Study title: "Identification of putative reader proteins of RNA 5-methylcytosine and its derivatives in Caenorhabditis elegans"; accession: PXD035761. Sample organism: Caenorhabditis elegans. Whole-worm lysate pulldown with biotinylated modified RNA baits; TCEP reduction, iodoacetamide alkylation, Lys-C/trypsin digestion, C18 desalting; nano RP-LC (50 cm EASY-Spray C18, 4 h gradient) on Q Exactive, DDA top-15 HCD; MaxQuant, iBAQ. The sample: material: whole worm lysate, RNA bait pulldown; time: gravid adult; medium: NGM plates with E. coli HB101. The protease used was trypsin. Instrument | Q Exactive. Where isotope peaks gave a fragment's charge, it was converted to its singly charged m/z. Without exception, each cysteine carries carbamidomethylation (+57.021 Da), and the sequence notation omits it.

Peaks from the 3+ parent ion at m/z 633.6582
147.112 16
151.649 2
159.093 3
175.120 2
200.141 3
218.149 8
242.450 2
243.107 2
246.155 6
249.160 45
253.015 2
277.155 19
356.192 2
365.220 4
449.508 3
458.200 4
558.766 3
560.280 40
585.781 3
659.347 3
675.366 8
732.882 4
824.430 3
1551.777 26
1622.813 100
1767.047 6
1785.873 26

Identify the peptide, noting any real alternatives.
IYASDEGRVQTTAAAFAK
Probability correct: 0.99

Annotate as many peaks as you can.
y1 +K (147.112), y2 +A (218.149), y3 +F (365.220), y13++ (675.366), y14++ +D (732.882), y15 +S (1551.777), y16 +A (1622.813), y17 +Y (1785.873), b2 +IY (277.155), b10++ (560.280), y2-H2O (200.141), a2 (249.160), internal-DEGR (458.200)

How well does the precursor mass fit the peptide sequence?
Theory gives m/z 633.6584; the error is then -0.3 ppm.